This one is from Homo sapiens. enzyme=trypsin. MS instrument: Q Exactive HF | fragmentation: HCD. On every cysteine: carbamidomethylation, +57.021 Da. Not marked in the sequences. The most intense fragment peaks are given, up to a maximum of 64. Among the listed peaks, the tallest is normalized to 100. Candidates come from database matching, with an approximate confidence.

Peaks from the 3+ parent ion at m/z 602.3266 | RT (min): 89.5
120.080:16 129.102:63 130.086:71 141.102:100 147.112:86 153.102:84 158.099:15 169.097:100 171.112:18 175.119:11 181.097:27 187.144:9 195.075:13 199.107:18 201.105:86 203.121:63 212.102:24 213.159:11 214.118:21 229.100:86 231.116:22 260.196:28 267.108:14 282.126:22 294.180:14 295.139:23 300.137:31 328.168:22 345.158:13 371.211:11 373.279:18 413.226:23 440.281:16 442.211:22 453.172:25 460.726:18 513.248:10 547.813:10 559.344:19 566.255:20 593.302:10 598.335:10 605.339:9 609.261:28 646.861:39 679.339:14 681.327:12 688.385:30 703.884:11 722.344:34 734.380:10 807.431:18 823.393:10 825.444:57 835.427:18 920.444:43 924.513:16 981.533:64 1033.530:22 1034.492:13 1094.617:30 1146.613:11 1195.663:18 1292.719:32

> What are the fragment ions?
y1: 147.112
y2: 260.196
y3: 373.279
y3++: 187.144
y5: 559.344
y6: 688.385
y7: 825.444
y7++: 413.226
y8: 924.513
y9: 981.533
y10: 1094.617
y10++: 547.813
y11: 1195.663
y11++: 598.335
y12: 1292.719
y12++: 646.861
y13++: 703.884
b2: 169.097
b3: 300.137
b5: 513.248
y1-H2O: 129.102
y1-NH3: 130.086
y7-H2O: 807.431
b3-H2O: 282.126
a2: 141.102
internal-LG: 171.112
internal-PT-H2O: 181.097
internal-PT: 199.107
internal-PM-CO: 201.105
internal-MV-CO: 203.121
internal-NP: 212.102
internal-VN: 214.118
internal-PM: 229.100
internal-MV: 231.116
internal-HE: 267.108
internal-PMV: 328.168
internal-MVN: 345.158
internal-PMVN: 442.211
internal-HEAD: 453.172
internal-PTLGVH: 605.339

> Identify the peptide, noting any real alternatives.
1. APMVNPTLGVHEADLLK (confidence 0.99)

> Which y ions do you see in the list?
y1, y2, y3, y5, y6, y7, y8, y9, y10, y11, y12 and y13.

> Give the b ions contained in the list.
b2, b3 and b5.